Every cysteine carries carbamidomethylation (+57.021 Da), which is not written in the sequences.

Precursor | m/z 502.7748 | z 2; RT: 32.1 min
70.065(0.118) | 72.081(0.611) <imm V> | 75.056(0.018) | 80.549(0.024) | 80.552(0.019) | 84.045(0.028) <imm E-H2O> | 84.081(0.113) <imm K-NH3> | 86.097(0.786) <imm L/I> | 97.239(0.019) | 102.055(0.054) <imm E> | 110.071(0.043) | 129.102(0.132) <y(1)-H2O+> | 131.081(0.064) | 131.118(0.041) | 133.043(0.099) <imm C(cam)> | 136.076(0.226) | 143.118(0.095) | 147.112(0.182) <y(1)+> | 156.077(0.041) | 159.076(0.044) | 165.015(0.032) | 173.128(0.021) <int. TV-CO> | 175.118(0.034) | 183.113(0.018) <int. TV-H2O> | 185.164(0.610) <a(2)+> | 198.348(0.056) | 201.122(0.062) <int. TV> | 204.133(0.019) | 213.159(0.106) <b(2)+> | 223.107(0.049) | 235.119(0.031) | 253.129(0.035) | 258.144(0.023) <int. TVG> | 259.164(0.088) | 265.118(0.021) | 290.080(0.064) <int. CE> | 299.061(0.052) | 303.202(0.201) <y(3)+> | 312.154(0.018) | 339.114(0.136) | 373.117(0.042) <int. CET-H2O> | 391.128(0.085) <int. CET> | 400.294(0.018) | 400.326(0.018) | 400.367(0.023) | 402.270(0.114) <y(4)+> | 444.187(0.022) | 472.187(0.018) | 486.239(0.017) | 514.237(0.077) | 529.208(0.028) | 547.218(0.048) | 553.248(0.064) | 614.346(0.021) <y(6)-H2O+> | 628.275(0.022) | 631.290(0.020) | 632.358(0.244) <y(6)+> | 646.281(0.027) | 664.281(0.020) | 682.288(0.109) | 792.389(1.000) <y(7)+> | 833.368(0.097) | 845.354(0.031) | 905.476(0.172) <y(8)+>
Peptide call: VLCETVGVK (secure, 99%)
Modified residues: only the fixed ones
Precursor mass error: -2.2 ppm
Order not shown by the fragments: E4-T5, G7-V8

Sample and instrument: Derived from Schistosoma mansoni. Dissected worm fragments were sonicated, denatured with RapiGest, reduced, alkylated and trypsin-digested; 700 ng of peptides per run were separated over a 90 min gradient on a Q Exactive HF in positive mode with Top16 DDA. Sample details: material: esophageal fragment of adult worm; time: adult, 45 days after mouse infection. Proteins were proteolysed with trypsin. Data acquired on Q Exactive HF.